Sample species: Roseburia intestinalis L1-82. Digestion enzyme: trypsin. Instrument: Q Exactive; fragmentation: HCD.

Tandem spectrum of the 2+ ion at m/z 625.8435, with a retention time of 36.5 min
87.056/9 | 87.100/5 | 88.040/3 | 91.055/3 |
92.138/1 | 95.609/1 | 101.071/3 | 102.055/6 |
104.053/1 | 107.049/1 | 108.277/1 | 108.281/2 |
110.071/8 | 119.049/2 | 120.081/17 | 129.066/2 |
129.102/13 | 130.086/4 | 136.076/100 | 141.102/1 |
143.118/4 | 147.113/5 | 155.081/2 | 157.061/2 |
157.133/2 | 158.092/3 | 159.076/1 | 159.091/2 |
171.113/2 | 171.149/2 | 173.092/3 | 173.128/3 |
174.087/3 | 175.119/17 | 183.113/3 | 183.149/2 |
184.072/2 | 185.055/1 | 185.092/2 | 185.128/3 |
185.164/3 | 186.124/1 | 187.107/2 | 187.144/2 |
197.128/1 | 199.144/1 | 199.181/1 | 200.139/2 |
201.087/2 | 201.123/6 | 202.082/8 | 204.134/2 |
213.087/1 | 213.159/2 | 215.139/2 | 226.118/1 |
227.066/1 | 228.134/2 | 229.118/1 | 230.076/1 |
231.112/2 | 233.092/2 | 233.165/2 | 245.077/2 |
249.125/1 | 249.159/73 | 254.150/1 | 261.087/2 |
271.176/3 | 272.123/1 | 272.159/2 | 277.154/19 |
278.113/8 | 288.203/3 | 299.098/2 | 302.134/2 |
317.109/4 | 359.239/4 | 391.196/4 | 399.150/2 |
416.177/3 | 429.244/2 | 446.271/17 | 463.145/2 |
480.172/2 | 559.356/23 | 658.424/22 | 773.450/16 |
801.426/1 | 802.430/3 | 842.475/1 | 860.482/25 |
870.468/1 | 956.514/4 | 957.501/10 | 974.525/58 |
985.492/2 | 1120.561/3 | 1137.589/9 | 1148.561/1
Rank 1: LYNSDVLSALR
Probability: 0.99
Calculated mass: 1249.6667 Da | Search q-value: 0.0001 | Neutral mass: 1249.672 Da | Order not fixed by the main ion series: none
Peak annotations: [(175.12, "y1+"), (288.20, "y2+"), (359.24, "y3+"), (446.27, "y4+"), (559.36, "y5+"), (658.42, "y6+"), (773.45, "y7+"), (860.48, "y8+"), (974.53, "y9+"), (1137.59, "y10+"), (277.15, "b2+"), (391.20, "b3+"), (158.09, "y1-NH3+"), (271.18, "y2-NH3+"), (429.24, "y4-NH3+"), (842.48, "y8-H2O+"), (956.51, "y9-H2O+"), (957.50, "y9-NH3+"), (1120.56, "y10-NH3+"), (249.16, "a2+"), (157.13, "int(AL-CO)"), (159.08, "int(SA)"), (173.13, "int(LS-CO)"), (174.09, "int(NS-CO)"), (183.11, "int(LS-H2O)"), (184.07, "int(NS-H2O)"), (185.13, "int(AL)"), (185.16, "int(VL-CO)"), (201.12, "int(LS)"), (202.08, "int(NS)"), (213.16, "int(VL)"), (254.15, "int(LSA-H2O)"), (272.16, "int(LSA)"), (278.11, "int(YN)"), (299.10, "int(NSD-H2O)"), (302.13, "int(SDV)"), (317.11, "int(NSD)"), (416.18, "int(NSDV)"), (480.17, "int(YNSD)"), (87.06, "Imm-N"), (88.04, "Imm-D"), (136.08, "Imm-Y")]